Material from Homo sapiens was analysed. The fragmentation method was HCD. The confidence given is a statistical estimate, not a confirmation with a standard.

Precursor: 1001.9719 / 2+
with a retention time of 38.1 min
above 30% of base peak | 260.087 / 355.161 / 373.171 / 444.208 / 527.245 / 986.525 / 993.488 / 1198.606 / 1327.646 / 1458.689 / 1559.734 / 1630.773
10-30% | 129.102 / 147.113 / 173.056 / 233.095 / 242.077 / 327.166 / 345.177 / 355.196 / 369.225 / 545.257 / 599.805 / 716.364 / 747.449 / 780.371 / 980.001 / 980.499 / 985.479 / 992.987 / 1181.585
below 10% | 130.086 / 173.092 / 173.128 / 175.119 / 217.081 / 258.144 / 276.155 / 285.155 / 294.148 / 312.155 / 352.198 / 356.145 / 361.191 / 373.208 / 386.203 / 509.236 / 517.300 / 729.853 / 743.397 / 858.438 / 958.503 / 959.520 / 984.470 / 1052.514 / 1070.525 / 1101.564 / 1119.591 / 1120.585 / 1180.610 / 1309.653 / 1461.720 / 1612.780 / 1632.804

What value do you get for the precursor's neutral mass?
By the relation M = (m/z − 1.00728) × 2, M is 2001.929 Da.

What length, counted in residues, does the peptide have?
Peptide length = 17 residues.

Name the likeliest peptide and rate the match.
(+43.01)-ESLATMEPDSRPELQEK - 0.99

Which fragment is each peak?
129.102 (y1-H2O); 130.086 (y1-NH3); 147.113 (y1); 173.056 (b1); 173.092 (internal AT); 233.095 (internal TM); 242.077 (b2-H2O); 258.144 (y2-H2O); 260.087 (b2); 276.155 (y2); 345.177 (a3); 355.161 (b3-H2O); 373.171 (b3); 373.208 (internal SLAT); 386.203 (y3-H2O); 444.208 (b4); 517.300 (y4); 527.245 (b5-H2O); 545.257 (b5); 599.805 (y10^2); 729.853 (y12^2); 743.397 (y6); 780.371 (y13^2); 986.525 (y8); 1181.585 (y10-NH3); 1198.606 (y10); 1327.646 (y11); 1458.689 (y12); 1559.734 (y13); 1630.773 (y14)

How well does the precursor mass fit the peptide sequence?
Calculated m/z 1001.9729 implies an error of -1.0 ppm.

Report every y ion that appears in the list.
y1, y2, y4, y6, y8, y10, y11, y12, y13 and y14.